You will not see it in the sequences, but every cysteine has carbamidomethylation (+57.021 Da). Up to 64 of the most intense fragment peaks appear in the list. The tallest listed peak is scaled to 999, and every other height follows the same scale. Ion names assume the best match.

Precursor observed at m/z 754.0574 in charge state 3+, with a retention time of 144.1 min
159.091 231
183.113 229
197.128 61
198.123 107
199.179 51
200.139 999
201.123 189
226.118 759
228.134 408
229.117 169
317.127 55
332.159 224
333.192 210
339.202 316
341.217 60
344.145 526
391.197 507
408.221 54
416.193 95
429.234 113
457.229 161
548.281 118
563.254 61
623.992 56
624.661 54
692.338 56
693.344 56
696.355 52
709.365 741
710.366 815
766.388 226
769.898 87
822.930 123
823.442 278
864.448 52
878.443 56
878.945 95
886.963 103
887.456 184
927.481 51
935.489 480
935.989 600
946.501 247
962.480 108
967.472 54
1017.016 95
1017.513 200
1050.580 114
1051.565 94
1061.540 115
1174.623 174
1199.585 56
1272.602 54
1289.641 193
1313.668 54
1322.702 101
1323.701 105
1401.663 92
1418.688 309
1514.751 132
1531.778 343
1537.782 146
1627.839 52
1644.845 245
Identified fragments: {"333.192": "y2", "548.281": "y4", "946.501": "y7", "1061.540": "y8", "1174.623": "y9", "1289.641": "y10", "1418.688": "y11", "1531.778": "y12", "766.388": "y12++", "1644.845": "y13", "822.930": "y13++", "886.963": "y14++", "935.489": "y15++", "623.992": "y15+++", "1017.016": "y16++", "228.134": "b2", "391.197": "b3", "1272.602": "y10-NH3", "1401.663": "y11-NH3", "1514.751": "y12-NH3", "1627.839": "y13-NH3", "878.443": "y14-NH3++", "200.139": "a2", "198.123": "internal-PQ-CO", "201.123": "internal-DI-CO", "226.118": "internal-PQ", "229.117": "internal-DI", "339.202": "internal-PQI", "344.145": "internal-DID", "696.355": "internal-PQIIED", "159.091": "imm. W", "878.945": "y14-NH3++ 13C", "935.989": "y15++ 13C", "1017.513": "y16++ 13C"}
Best hit: NLYPQIIEDIDRIETNWK
Chance of being right: 99%
Molecular formula: C102H158N26O32; Matched intensity: 66%; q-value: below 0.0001; Protein: FBXW1_11 (MEDL_4710, A0A8S3Q253); Species: Mytilus edulis; Order not shown by the fragments: N1-L2, R12-E14, T15-N16, W17-K18

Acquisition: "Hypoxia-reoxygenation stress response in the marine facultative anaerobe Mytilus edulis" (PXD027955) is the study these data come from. Source organism: Mytilus edulis. Conditions of this sample: material: digestive gland mitochondria; extract: phosphoprotein enrichment; treatment: hypoxia-reoxygenation (10 min anoxia, 15 min reoxygenation). Cleavage enzyme: trypsin. Instrument used: Q Exactive.